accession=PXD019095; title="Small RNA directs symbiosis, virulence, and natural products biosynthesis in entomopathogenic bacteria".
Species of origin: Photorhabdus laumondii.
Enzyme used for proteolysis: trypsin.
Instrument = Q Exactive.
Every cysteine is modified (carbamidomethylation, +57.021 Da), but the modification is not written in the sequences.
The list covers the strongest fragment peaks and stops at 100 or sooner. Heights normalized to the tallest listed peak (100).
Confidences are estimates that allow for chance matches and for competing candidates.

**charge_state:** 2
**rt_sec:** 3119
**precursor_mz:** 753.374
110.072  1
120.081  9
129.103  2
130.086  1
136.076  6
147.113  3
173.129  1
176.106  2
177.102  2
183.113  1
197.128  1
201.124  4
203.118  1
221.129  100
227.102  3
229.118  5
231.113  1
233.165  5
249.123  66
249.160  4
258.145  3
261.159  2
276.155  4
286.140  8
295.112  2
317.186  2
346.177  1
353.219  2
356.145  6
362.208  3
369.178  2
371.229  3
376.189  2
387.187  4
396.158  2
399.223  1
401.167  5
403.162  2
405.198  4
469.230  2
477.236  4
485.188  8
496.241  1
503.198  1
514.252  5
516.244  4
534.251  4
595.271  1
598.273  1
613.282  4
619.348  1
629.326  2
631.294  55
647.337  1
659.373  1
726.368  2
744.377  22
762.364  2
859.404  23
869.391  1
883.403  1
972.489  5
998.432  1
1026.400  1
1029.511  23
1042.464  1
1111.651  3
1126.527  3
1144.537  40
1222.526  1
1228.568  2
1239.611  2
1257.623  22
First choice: TFIDGLDLPEEEK (0.99)
Elemental formula: C67H104N14O25 | Backbone bonds with an ion: 10 of 12 | Source protein: Adenylosuccinate lyase (purB, A0A6L9JF32) | Position in protein: 421-433 | Organism: Photorhabdus laumondii | Observed mass: 1504.733 Da | Order taken from the database: T1-F2, P9-E10
Matched peaks:
- y1, 147.113
- y2, 276.155
- y3, 405.198
- y5, 631.294
- y6, 744.377
- y7, 859.404
- y9, 1029.511
- y10, 1144.537
- y11, 1257.623
- b2, 249.123
- b3, 362.208
- b4, 477.236
- b5, 534.251
- b6, 647.337
- b7, 762.364
- y1-H2O, 129.103
- y1-NH3, 130.086
- y2-H2O, 258.145
- y3-H2O, 387.187
- y5-H2O, 613.282
- y6-H2O, 726.368
- y10-H2O, 1126.527
- y11-H2O, 1239.611
- b2-H2O, 231.113
- b5-H2O, 516.244
- a2, 221.129
- a6, 619.348
- ID-CO internal, 201.124
- PE internal, 227.102
- ID internal, 229.118
- FI-CO internal, 233.165
- FI internal, 261.159
- IDG internal, 286.140
- PEE internal, 356.145
- FID internal, 376.189
- IDGL internal, 399.223
- DGLD internal, 401.167
- LPEE internal, 469.230
- PEEE internal, 485.188
- immonium F, 120.081